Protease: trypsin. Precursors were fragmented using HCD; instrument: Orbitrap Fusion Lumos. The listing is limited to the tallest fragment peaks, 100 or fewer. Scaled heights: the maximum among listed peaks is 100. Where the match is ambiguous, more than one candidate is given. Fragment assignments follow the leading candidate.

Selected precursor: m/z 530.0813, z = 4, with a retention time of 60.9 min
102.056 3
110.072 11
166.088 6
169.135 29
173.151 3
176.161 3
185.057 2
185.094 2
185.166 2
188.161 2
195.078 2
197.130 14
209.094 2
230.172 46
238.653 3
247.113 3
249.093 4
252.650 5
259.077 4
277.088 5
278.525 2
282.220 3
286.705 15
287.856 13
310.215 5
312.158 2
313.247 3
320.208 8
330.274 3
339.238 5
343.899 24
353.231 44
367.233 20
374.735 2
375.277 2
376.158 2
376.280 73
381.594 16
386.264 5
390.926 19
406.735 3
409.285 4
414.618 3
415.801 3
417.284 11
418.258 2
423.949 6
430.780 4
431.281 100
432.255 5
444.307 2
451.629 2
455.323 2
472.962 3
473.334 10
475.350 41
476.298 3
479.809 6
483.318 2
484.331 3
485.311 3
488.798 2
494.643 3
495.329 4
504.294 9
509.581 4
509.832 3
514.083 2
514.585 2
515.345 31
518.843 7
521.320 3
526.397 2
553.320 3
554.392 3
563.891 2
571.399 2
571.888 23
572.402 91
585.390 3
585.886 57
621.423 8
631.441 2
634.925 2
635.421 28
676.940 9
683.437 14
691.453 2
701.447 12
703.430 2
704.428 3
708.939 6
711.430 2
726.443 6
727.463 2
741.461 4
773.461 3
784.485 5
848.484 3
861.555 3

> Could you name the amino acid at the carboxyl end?
Residue: lysine (K).

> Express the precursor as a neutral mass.
2116.296 Da, the result of (m/z minus 1.00728) times 4.

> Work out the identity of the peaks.
376.28 is y(1)+; 475.35 is y(2)+; 572.40 is y(3)+; 286.71 is y(3)++; 701.45 is y(4)+; 848.48 is y(5)+; 367.23 is b(1)+; 504.29 is b(2)+; 252.65 is b(2)++; 861.56 is b(3)+; 431.28 is b(3)++; 287.86 is b(3)+++; 479.81 is b(4)++; 320.21 is b(4)+++; 353.23 is b(5)+++; 585.89 is b(6)++; 390.93 is b(6)+++; 635.42 is b(7)++; 423.95 is b(7)+++; 708.94 is b(8)++; 472.96 is b(8)+++; 773.46 is b(9)++; 554.39 is y(3)-H2O+; 683.44 is y(4)-H2O+; 784.49 is y(5)-CH4SO+; 339.24 is a(1)+; 476.30 is a(2)+; 514.08 is p-CH4SO++++; 169.14 is internal-PV-CO; 197.13 is internal-PV; 247.11 is internal-VM[Oxidation]; 249.09 is internal-M[Oxidation]E-CO; 259.08 is internal-M[Oxidation]E-H2O; 277.09 is internal-M[Oxidation]E; 310.22 is internal-PVI; 376.16 is internal-VM[Oxidation]E; 409.29 is internal-PVIV; 455.32 is internal-K[TMT6plex]P; 495.33 is internal-HK[TMT6plex]; 691.45 is internal-HK[TMT6plex]PV; 102.06 is Imm-E; 110.07 is Imm-H; 230.17 is intact tag

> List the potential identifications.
{"[TMT6plex]-HHK[TMT6plex]PVIVM[Oxidation]EPVK[TMT6plex]": "99%"}

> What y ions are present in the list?
y1, y2, y3, y4 and y5.

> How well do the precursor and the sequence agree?
The calculated value is m/z 530.0773, and the resulting error is +7.6 ppm.